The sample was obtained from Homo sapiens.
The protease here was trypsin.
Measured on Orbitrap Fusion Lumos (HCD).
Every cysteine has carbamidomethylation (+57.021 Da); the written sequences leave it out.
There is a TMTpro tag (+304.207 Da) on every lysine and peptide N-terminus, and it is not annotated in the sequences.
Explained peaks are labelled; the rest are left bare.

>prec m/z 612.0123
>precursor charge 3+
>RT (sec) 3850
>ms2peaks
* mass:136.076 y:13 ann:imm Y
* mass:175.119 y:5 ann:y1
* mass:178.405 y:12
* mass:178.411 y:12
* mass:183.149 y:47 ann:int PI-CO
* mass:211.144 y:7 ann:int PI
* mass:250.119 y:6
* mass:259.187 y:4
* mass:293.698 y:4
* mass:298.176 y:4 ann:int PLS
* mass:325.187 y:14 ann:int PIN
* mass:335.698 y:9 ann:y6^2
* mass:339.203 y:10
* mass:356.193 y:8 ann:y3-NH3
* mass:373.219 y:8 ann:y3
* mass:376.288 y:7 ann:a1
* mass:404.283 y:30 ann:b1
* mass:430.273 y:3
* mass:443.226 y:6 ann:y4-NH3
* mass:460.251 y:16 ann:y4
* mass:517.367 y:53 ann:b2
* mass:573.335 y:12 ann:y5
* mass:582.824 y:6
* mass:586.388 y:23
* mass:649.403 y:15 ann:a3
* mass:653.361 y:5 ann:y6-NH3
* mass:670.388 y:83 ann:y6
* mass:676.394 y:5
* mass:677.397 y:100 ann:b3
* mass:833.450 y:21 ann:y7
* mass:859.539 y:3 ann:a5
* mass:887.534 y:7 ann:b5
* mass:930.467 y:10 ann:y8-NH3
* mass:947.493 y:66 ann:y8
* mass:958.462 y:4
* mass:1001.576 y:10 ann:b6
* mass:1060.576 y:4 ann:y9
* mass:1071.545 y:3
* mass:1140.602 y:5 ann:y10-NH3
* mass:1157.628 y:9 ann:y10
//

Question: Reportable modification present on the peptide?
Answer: Nope.

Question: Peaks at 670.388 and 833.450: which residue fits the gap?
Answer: The residue matching the gap of 163.062 is tyrosine (Y), residue mass 163.063.

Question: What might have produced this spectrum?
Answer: VLCPINYPLSPTR
Certainty: very strong, 99%

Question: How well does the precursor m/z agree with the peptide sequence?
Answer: The m/z should be 612.0121 in theory, so the error is +0.4 ppm.

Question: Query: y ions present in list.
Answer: y1, y3, y4, y5, y6, y7, y8, y9 and y10.

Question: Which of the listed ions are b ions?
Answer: b1, b2, b3, b5 and b6.